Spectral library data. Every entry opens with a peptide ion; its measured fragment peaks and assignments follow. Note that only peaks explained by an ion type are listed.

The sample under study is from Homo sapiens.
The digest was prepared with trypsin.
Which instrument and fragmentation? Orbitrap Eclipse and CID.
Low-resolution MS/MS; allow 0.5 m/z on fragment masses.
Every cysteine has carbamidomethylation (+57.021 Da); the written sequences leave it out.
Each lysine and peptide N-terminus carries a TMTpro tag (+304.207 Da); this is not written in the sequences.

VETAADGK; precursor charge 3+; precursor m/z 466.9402
312.2 14 y3 2+
338.8 24 y4-H2O 2+
344.2 44 b4-H2O 2+
347.8 14 y4 2+
353.2 69 b4 2+
379.8 5 b5-H2O 2+
383.2 3 y5 2+
388.7 100 b5 2+
404.3 4 b1
405.3 1 b1 iso1
433.8 3 y6 2+
446.2 25 b6 2+
451.3 30 y1
474.8 4 b7 2+
508.4 70 y2
509.5 4 y2 iso1
533.4 7 b2
605.4 20 y3-H2O
606.6 2 y3-H2O iso1
616.4 3 b3-H2O
623.4 45 y3
624.3 1 y3 iso1
634.4 18 b3
676.3 10 y4-H2O
687.4 2 b4-H2O
694.4 3 y4
705.4 35 b4
706.4 3 b4 iso1
758.4 2 b5-H2O
776.5 9 b5
891.4 3 b6
Confidence: 0.99

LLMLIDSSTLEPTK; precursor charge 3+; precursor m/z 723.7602
325.5 9 y3 2+
445.0 9 b5 2+
451.4 10 y1
452.3 3 y1 iso1
546.1 17 b7 2+
552.4 4 y2
631.2 46 b9-H2O 2+
649.5 100 y3
650.5 41 y3 iso1
662.6 5 b3
687.7 94 b10-H2O 2+
696.4 7 b10 2+
760.7 11 b11 2+ or y4-H2O
775.4 4 b4
778.5 24 y4
779.5 11 y4 iso1
888.6 9 b5
891.5 4 y5
1177.8 3 b8
1260.7 3 b9-H2O
Confidence: 0.99